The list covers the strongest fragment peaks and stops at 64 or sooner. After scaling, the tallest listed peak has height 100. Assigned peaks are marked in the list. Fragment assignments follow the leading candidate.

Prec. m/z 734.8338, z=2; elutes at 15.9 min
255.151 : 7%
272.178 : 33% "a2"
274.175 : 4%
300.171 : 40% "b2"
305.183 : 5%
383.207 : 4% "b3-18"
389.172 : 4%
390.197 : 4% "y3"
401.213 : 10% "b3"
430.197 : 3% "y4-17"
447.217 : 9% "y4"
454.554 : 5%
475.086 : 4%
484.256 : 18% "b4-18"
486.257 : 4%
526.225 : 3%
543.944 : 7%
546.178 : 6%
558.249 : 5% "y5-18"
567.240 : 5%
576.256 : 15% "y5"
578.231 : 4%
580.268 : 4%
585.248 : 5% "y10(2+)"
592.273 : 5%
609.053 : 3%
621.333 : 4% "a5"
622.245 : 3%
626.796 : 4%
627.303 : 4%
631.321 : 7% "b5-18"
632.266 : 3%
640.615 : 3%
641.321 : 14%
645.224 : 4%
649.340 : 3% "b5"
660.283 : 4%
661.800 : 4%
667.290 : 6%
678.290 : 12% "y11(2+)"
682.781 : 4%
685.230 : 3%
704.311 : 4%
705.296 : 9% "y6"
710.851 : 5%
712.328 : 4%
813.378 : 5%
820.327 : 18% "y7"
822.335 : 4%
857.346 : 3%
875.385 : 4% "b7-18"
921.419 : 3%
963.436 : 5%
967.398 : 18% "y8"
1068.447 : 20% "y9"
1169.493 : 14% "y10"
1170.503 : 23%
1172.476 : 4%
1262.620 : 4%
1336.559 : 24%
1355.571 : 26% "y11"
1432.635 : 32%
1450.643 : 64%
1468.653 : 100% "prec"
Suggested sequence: LWTTFDEEGNEK (secure)
Elemental formula: C65H93N15O24; Monoisotopic mass: 1467.6518 Da; Intensity explained: 55%; Cleavages seen: 9 of 11; Protein match: General transcription and DNA repair factor IIH subunit TFB4 (TFB4, Q12004); Location: 36-47; Taxon: Saccharomyces cerevisiae

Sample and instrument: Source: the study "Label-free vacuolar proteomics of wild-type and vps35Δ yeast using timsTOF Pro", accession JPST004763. The sample was prepared from Saccharomyces cerevisiae. The sample: strain: BY4741; material: isolated vacuoles; genotype: vps35 deletion; time: stationary phase. Proteins were subjected to digestion with trypsin. Which instrument? timsTOF Pro.